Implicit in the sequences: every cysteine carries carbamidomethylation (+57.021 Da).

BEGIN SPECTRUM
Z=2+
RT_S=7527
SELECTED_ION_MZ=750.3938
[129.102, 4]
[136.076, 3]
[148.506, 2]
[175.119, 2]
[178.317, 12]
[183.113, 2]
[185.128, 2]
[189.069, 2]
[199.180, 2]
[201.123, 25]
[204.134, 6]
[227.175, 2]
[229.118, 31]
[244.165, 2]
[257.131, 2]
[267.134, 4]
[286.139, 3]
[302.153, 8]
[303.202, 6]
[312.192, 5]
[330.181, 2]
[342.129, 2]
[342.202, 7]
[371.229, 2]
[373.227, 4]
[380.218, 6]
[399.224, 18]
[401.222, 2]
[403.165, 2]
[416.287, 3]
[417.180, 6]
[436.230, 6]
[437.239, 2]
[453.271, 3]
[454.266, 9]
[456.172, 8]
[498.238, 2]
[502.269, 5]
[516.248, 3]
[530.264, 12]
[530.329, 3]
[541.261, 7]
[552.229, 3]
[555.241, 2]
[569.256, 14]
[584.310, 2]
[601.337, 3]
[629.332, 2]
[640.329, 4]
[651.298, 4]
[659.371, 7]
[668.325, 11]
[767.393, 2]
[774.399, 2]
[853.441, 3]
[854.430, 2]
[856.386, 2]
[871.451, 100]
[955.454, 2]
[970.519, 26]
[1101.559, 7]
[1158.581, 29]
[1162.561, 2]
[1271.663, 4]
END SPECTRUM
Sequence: DLLGMVPDENIVGK (confidence 0.99)
Mods: none; Mass error: +1.9 ppm; Share of listed intensity explained: 77%; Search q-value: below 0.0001
Peak identities:
* 871.451 = y8+
* 229.118 = b2+
* 1158.581 = y11+
* 970.519 = y9+
* 201.123 = a2+
* 399.224 = b4+
* 569.256 = int(PDENI)
* 530.264 = b5+
* 668.325 = int(PDENIV)
* 302.153 = int(LGM)
* 456.172 = int(PDEN)
* 1101.559 = y10+
* 342.202 = b3+
* 659.371 = y6+
* 204.134 = y2+
* 303.202 = y3+
* 436.230 = y8++
* 502.269 = a5+
* 1271.663 = y12+
* 129.102 = y1-H2O+
* 530.329 = y5+
* 853.441 = y8-H2O+
* 416.287 = y4+
* 601.337 = a6+
* 189.069 = int(GM)
* 342.129 = int(PDE)
* 401.222 = int(LGMV)
* 629.332 = b6+
* 199.180 = int(LL-CO)
* 774.399 = y7+
* 227.175 = int(LL)
* 854.430 = y8-NH3+
* 371.229 = a4+

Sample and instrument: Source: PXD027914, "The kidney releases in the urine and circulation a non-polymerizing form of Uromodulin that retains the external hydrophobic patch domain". Experimental condition: organism: Homo sapiens; method: Orbitrap Fusion Lumos, trypsin digest, EThcD. Digested with trypsin. Spectra were acquired by HCD fragmentation.